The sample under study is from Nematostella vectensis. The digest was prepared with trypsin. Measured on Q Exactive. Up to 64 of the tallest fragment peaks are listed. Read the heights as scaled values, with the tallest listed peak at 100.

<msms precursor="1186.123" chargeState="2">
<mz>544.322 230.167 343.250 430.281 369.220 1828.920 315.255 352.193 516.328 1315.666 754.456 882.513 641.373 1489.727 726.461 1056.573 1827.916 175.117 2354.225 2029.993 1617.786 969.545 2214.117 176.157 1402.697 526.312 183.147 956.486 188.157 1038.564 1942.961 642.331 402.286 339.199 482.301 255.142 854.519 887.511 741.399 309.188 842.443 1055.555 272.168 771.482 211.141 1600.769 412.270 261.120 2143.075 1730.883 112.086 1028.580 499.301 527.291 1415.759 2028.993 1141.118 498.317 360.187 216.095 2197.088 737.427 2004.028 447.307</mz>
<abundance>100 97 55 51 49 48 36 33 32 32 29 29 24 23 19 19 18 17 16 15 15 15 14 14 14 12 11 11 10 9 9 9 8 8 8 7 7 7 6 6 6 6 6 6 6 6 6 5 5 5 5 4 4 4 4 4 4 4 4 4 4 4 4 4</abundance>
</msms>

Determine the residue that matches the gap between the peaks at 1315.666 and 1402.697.
It works out to 87.031, which fits serine (S) (residue mass 87.032).

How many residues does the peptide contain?
A total of 19 residues.

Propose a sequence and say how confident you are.
#1 [TMT6plex]-LSNPIQSSPYVNTVC[Carbamidomethyl]LPPR [0.99]

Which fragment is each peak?
544.322 -> b3 | 230.167 -> whole tag | 343.250 -> b1 | 430.281 -> b2 | 369.220 -> y3 | 315.255 -> a1 | 352.193 -> y3-17 | 516.328 -> a3 | 1315.666 -> y11 | 754.456 -> b5 | 882.513 -> b6 | 641.373 -> b4 | 1489.727 -> y13 | 726.461 -> a5 | 1056.573 -> b8 | 1827.916 -> y16 | 175.117 -> y1 | 1617.786 -> y14 | 969.545 -> b7 | 1402.697 -> y12 | 526.312 -> b3-18 | 183.147 -> internal-PI-28 | 956.486 -> y8 | 1038.564 -> b8-18 | 642.331 -> y5 | 402.286 -> a2 | 339.199 -> internal-PIQ | 482.301 -> y4 | 255.142 -> y2-17 | 854.519 -> a6 | 741.399 -> y6 | 842.443 -> y7 | 1055.555 -> y9 | 272.168 -> y2 | 211.141 -> internal-PI | 1600.769 -> y14-17 | 412.270 -> b2-18 | 261.120 -> internal-PY | 112.086 -> R-17 immonium | 1028.580 -> a8 | 527.291 -> b3-17 | 1415.759 -> b11 | 2028.993 -> y18 | 360.187 -> internal-PYV | 216.095 -> internal-QS | 737.427 -> b5-17

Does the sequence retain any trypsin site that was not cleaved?
Zero.

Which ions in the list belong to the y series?
y1, y2, y3, y4, y5, y6, y7, y8, y9, y11, y12, y13, y14, y16 and y18.

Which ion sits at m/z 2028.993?
The ion y18 gives the peak at m/z 2028.993; it corresponds to the last 18 residues (SNPIQSSPYVNTVCLPPR), charge 1+.

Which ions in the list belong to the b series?
b1, b2, b3, b4, b5, b6, b7, b8 and b11.